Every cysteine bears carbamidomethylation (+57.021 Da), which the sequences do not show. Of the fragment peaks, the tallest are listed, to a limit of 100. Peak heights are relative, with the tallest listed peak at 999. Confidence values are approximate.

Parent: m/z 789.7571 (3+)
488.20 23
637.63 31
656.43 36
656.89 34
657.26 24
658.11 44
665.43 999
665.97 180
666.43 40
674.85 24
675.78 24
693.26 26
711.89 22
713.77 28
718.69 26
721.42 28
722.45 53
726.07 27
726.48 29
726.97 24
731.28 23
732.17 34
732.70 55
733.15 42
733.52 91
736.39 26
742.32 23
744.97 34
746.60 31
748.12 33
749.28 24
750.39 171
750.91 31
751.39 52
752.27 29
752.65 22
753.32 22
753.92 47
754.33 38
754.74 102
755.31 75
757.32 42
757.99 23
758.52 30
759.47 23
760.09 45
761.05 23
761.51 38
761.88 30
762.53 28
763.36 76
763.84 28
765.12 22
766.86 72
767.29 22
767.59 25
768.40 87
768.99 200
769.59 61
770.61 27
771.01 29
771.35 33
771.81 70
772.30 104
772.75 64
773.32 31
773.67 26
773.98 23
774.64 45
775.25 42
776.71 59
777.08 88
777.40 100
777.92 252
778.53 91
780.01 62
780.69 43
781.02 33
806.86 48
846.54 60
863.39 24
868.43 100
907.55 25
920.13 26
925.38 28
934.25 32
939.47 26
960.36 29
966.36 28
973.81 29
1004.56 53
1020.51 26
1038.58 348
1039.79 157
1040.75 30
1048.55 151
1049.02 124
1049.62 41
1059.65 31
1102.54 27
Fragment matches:
y8 846.54
y13(2+) 665.43
y15(2+) 750.39
y21(2+) 1048.55
b8 755.31
b9 868.43
b10 925.38
b11 1038.58
y7-NH3 772.30
Peptide: TAVPEGSLIGIPGSNQGSNNLTLK
Confidence: high, 90%
Modified residues: none; Chemical formula: C101H171N29O36; Precursor mass error: +2.2 ppm; Bonds covered: 6 of 23; Measured neutral mass: 2366.249 Da

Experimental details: Taxon: Arabidopsis thaliana. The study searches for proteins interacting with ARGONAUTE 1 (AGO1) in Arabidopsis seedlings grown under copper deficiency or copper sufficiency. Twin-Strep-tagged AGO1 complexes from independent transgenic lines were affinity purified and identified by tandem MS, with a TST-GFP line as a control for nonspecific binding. Sample details: strain: Col-0; material: seedlings; time: 12 days growth; extract: Strep-Tactin affinity purification of TST-AGO1 complexes. The peptides result from digestion with trypsin. Setup: Orbitrap Fusion, CID. Fragment masses are of low resolution, good to about 0.5 m/z.